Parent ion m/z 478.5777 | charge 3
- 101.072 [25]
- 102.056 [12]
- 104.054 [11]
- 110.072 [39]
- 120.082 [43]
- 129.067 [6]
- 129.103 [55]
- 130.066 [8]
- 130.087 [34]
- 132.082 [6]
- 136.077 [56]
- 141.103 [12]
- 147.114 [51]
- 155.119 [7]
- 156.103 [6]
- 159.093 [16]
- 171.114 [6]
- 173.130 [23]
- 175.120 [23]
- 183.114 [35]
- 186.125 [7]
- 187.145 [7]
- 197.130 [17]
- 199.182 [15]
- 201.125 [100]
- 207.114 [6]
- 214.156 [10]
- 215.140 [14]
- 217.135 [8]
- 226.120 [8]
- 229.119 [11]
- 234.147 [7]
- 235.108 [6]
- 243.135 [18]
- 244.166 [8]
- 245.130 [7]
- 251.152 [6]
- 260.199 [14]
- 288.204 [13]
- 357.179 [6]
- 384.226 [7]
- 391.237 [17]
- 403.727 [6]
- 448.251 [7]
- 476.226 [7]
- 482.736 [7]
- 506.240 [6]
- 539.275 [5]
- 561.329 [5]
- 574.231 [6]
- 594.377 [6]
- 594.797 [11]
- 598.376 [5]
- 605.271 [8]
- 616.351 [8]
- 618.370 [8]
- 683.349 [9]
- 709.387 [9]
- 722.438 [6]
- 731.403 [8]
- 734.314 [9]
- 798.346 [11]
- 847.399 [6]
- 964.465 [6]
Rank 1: DLQLGSHYEMLK - 99%
Intensity explained: 50%
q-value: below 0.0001
Protein match: AAA protein C-terminal winged helix domain-containing protein (CAALFM_C400710WA, A0A1D8PL57)
Neutral mass: 1432.711 Da
Fragment ions:
147.114  y_1
260.199  y_2
391.237  y_3
683.349  y_5
964.465  y_8
482.736  y_8++
539.275  y_9++
229.119  b_2
357.179  b_3
129.103  y_1-H2O
130.087  y_1-NH3
594.797  y_10-NH3++
201.125  a_2
101.072  Imm-Q
102.056  Imm-E
104.054  Imm-M
110.072  Imm-H
136.077  Imm-Y

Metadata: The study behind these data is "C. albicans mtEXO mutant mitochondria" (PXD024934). The sample derives from Candida albicans. Experimental condition: material: isolated mitochondria; extract: FASP trypsin digest. Proteins were proteolysed with trypsin. Instrument: LTQ Orbitrap Elite (fragmentation by HCD).